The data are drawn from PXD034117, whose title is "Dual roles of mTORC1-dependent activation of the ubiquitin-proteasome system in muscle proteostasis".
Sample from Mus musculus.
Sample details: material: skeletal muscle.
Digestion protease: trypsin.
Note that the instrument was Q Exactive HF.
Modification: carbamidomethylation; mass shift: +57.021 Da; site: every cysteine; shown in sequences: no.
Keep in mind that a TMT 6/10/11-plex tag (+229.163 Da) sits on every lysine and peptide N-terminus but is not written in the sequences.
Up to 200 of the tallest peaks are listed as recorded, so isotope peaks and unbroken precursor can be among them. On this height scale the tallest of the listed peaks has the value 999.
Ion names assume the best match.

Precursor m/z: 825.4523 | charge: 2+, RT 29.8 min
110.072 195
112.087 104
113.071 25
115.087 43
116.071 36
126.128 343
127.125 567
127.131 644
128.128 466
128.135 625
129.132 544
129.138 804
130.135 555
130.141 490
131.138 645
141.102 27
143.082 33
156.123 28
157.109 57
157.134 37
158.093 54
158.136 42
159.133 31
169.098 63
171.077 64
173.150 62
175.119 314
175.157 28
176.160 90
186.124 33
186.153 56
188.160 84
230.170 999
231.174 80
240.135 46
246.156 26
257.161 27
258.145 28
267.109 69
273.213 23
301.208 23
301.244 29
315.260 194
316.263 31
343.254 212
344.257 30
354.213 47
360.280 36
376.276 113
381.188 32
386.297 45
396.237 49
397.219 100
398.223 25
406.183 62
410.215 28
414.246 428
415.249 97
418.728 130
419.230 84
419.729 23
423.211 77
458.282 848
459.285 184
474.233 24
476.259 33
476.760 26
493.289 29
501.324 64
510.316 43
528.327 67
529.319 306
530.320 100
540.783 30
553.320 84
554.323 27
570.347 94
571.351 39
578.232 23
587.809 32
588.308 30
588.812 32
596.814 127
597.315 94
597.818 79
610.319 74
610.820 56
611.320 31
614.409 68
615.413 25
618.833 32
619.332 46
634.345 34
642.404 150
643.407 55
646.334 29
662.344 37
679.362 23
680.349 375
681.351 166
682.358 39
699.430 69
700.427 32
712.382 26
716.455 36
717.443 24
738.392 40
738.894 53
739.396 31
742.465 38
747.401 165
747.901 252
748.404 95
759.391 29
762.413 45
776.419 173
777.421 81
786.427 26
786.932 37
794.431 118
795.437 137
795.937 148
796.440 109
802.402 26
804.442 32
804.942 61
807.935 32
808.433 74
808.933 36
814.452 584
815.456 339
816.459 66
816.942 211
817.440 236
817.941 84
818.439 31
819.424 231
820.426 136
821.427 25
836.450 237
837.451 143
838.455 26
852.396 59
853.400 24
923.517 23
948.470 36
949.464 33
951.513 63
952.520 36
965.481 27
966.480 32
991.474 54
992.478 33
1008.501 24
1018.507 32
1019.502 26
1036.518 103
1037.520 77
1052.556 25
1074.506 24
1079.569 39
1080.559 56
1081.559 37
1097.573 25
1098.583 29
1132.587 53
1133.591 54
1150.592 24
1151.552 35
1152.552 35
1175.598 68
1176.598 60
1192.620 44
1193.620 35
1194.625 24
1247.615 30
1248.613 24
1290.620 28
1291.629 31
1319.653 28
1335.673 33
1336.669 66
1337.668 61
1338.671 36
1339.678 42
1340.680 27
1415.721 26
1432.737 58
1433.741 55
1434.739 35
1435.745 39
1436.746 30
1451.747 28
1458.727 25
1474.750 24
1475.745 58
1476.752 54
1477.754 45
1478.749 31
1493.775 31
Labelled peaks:
ion	m/z
y1 +R	175.119
y2 +A	246.156
y4 +PA	414.246
y5 +R	570.347
y7 +HE	836.450
y7 2+	418.728
y9 +GD	1008.501
y11 +AI	1192.620
y11 2+	596.814
b1 +L	343.254
b2 +D	458.282
b3 +A	529.319
b4 +I	642.404
b5 +G	699.430
b6 +D	814.452
b7 +H	951.513
b7 2+	476.259
b8 +E	1080.559
b8 2+	540.783
b9 2+ +R	618.833
b12 2+ +PAA	738.392
y1-H2O	157.109
y1-NH3	158.093
y4-H2O	396.237
y4-NH3	397.219
y5-NH3	553.320
y7-NH3	819.424
y7-NH3 2+	410.215
y9-NH3	991.474
y11-NH3	1175.598
y11-H2O 2+	587.809
y12-NH3	1290.620
b9-NH3 2+	610.319
a1	315.260
a3	501.324
a4	614.409
a7	923.517
a8	1052.556
parent-NH3 2+	816.942
int(AA-CO)	115.087
int(PA-CO)	141.102
int(AA)	143.082
int(PA)	169.098
int(PAA)	240.135
int(HE)	267.109
int(HER)	423.211
immonium H	110.072
immonium R-NH3	112.087
whole tag	230.170
reporter ion	126.128
reporter ion	127.125
reporter ion	127.131
reporter ion	128.128
reporter ion	128.135
reporter ion	129.132
reporter ion	129.138
reporter ion	130.135
reporter ion	130.141
reporter ion	131.138
whole tag M+1	231.174
a1 M+1	316.263
b1 M+1	344.257
y4-NH3 M+1	398.223
y4 M+1	415.249
y7 2+ M+1	419.230
y7 2+ M+2	419.729
b2 M+1	459.285
b7 2+ M+1	476.760
b3 M+1	530.320
y5-NH3 M+1	554.323
y5 M+1	571.351
y11-H2O 2+ M+1	588.308
y11-H2O 2+ M+2	588.812
y11 2+ M+1	597.315
y11 2+ M+2	597.818
b9-NH3 2+ M+1	610.820
b9-NH3 2+ M+2	611.320
a4 M+1	615.413
b9 2+ M+1	619.332
b4 M+1	643.407
b5 M+1	700.427
b12 2+ M+1	738.894
b12 2+ M+2	739.396
b6 M+1	815.456
b6 M+2	816.459
parent-NH3 2+ M+1	817.440
parent-NH3 2+ M+2	817.941
parent-NH3 2+ M+3	818.439
y7-NH3 M+1	820.426
y7-NH3 M+2	821.427
y7 M+1	837.451
y7 M+2	838.455
b7 M+1	952.520
y9-NH3 M+1	992.478
b8 M+1	1081.559
y11-NH3 M+1	1176.598
y11 M+1	1193.620
y11 M+2	1194.625
y12-NH3 M+1	1291.629
Peptide: LDAIGDHERPAAR
Match probability: 99%
Competing matches: n/a
Theoretical neutral mass: 1648.8848 Da; Precursor error: +3.2 ppm; Intensity explained: 74%; Backbone bonds with an ion: 11 of 12; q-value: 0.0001; Protein match: Xin actin-binding repeat-containing protein 1 (Xirp1, O70373); Residues: 103-115; Species: Mus musculus; Observed mass: 1648.890 Da; Residues the ladder does not order: P10-A11